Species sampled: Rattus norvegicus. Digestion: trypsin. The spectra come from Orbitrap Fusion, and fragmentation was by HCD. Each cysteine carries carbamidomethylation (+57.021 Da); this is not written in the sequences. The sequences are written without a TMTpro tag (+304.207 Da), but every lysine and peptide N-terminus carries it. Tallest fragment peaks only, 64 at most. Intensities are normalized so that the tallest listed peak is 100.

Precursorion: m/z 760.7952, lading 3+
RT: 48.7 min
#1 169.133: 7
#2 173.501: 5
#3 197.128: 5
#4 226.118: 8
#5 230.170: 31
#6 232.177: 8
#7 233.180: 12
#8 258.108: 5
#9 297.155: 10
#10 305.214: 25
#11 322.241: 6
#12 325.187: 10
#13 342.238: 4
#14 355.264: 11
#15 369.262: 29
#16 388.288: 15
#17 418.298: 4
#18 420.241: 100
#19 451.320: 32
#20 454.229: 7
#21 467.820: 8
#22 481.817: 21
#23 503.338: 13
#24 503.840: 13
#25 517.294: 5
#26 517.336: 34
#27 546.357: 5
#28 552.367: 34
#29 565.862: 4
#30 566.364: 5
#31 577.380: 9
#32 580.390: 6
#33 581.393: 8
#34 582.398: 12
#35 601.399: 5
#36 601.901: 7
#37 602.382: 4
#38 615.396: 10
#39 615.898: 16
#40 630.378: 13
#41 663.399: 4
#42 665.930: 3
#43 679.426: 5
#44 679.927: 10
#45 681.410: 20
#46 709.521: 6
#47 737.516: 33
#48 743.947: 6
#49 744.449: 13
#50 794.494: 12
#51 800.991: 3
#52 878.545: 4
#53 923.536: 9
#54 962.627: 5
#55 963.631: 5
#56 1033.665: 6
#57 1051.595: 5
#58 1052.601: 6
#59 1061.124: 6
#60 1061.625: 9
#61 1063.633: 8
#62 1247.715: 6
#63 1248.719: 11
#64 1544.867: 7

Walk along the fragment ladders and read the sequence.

The precursor, m/z 760.7952 with charge state 3+, has neutral mass 2279.364 Da.

y ions: C-terminus first, starting mass water plus a proton (19.018):
y1 451.320: +432.302 = K(+304.21)
y2 552.367: +101.047 = T
y3 681.410: +129.043 = E
y4 794.494: +113.084 = L/I
y5 923.536: +129.042 = E
y6 1051.595: +128.059 = Q
y8 1247.715: +196.120 = a gap that fits P + V (order open)
Spacing between the final y ion and MH+: 1032.66 = a gap that this step does not resolve

b series read N-terminus first; origin at a proton (1.007):
b1 737.516: +736.509 = K(+304.21) with the terminal +304.21
b3 962.627: +225.111 = a gap that fits P + Q (order open)
b4 1033.665: +71.038 = A

What the steps support is K[gap 225.111]A[gap 196.120]QELETK; they leave the rest open. Mass does not tell L from I, so L stands for either.

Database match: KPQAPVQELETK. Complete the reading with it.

The gap of 225.111 is PQ, calculated 225.111.
The gap of 196.120 is PV, calculated 196.121.
Its calculated mass is 2279.367 Da, and the precursor gives 2279.364.

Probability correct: 99%
Identified fragments:
451.320 y1
552.367 y2
681.410 y3
794.494 y4
923.536 y5
1051.595 y6
1247.715 y8
737.516 b1
369.262 b1++
962.627 b3
481.817 b3++
1033.665 b4
517.336 b4++
565.862 b5++
615.396 b6++
679.426 b7++
743.947 b8++
663.399 y3-H2O
517.294 y6-H2O++
709.521 a1
297.155 int. PQA
325.187 int. PVQ
454.229 int. PVQE
305.214 whole tag
566.364 b5++ isotope
615.898 b6++ isotope
963.631 b3 isotope
1052.601 y6 isotope